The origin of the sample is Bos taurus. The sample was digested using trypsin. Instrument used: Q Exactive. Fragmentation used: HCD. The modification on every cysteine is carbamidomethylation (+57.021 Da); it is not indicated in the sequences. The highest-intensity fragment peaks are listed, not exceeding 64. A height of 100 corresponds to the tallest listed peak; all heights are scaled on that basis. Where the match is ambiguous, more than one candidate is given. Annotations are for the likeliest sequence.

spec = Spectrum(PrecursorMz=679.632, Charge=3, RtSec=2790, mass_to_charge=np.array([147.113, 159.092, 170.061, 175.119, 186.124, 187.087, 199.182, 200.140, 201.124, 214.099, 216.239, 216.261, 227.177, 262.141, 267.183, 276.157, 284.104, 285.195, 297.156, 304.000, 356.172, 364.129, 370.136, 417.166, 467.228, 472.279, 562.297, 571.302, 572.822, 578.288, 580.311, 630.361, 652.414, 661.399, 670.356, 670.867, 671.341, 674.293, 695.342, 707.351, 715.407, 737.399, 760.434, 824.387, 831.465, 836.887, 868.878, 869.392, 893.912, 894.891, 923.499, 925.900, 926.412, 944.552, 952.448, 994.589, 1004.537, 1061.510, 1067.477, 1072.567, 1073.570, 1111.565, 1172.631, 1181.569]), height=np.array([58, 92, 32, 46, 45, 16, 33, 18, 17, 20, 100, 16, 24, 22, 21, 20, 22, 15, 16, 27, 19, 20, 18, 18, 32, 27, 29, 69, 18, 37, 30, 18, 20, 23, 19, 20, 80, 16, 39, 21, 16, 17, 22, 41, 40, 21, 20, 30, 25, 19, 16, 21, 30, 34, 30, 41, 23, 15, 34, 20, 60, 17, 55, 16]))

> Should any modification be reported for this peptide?
Yes, the peptide is modified: oxidation on M7.

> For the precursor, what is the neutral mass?
By the relation M = (m/z − 1.00728) × 3, M is 2035.874 Da.

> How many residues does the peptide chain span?
It contains 16 residues.

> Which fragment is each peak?
- 159.092: imm. W
- 175.119: y_1
- 284.104: b_2-NH3
- 467.228: y_3
- 562.297: y_4-H2O
- 580.311: y_4
- 695.342: y_5
- 824.387: y_6
- 836.887: y_14-CH4SO++
- 868.878: y_14++
- 893.912: y_15-CH4SO++
- 925.900: y_15++
- 952.448: y_7
- 1067.477: y_8

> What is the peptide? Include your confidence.
WNGNTHM(+15.99)IDQEDLYER, confident

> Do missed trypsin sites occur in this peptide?
The peptide contains none.